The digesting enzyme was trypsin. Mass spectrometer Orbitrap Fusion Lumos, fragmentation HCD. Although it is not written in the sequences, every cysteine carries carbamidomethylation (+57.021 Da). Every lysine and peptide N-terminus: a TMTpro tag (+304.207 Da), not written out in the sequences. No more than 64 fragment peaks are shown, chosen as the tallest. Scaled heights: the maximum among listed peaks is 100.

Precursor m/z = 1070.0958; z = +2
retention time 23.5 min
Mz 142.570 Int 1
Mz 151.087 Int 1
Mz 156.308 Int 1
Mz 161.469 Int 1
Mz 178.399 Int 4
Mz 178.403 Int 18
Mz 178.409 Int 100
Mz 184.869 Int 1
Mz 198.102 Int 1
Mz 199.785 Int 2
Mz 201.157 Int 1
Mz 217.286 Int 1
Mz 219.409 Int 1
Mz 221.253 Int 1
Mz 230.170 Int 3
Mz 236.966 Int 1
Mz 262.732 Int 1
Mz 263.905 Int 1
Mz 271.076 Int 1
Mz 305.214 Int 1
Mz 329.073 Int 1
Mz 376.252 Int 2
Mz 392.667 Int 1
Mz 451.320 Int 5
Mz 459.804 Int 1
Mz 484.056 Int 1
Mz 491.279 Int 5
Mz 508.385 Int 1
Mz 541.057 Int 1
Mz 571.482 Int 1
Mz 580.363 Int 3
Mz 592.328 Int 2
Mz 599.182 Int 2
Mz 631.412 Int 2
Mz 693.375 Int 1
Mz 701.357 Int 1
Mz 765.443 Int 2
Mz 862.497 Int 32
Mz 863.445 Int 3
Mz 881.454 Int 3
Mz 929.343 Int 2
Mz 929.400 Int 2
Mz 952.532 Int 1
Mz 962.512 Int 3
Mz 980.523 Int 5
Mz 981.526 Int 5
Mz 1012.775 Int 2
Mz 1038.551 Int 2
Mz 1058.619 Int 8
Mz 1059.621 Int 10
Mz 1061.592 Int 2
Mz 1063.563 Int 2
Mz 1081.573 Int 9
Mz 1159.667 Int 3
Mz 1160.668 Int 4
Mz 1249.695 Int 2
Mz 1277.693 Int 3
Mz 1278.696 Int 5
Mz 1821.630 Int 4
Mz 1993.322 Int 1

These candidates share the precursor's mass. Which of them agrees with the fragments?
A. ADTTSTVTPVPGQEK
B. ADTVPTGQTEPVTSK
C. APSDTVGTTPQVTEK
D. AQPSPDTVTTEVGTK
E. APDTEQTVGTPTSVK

A = ADTTSTVTPVPGQEK.

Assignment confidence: high, 99%
Annotation: 451.32 is y1+, 580.36 is y2+, 765.44 is y4+, 862.50 is y5+, 1058.62 is y7+, 1159.67 is y8+, 376.25 is b1+, 491.28 is b2+, 592.33 is b3+, 693.38 is b4+, 881.45 is b6+, 980.52 is b7+, 1081.57 is b8+, 1277.69 is b10+, 863.45 is b6-H2O+, 962.51 is b7-H2O+, 1063.56 is b8-H2O+, 952.53 is a7+, 1249.70 is a10+, 305.21 is cleaved tag, 981.53 is b7+ isotope, 1059.62 is y7+ isotope, 1160.67 is y8+ isotope